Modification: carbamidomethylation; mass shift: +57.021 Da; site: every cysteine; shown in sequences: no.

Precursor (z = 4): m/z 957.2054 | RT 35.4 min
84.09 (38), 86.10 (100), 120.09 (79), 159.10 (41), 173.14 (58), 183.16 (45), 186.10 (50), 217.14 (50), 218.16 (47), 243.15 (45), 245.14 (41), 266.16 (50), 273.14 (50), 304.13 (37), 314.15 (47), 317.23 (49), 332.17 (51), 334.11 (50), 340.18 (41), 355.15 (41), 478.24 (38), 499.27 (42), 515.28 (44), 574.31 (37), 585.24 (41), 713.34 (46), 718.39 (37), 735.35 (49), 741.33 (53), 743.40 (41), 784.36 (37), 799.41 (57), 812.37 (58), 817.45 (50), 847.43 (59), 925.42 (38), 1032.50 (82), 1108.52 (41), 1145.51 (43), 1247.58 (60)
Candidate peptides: {"SINYYHFNGSLTAPPCTEGVAWFVIEEPLEVSAK": "60%"}
Neutral mass: 3824.792 Da
Assigned peaks:
* 218.16 = y2
* 478.24 = b4
* 515.28 = y5-H2O
* 743.40 = y7
* 925.42 = b7

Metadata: Sample details: organism: Helicobacter pylori. The enzyme used for digestion was trypsin.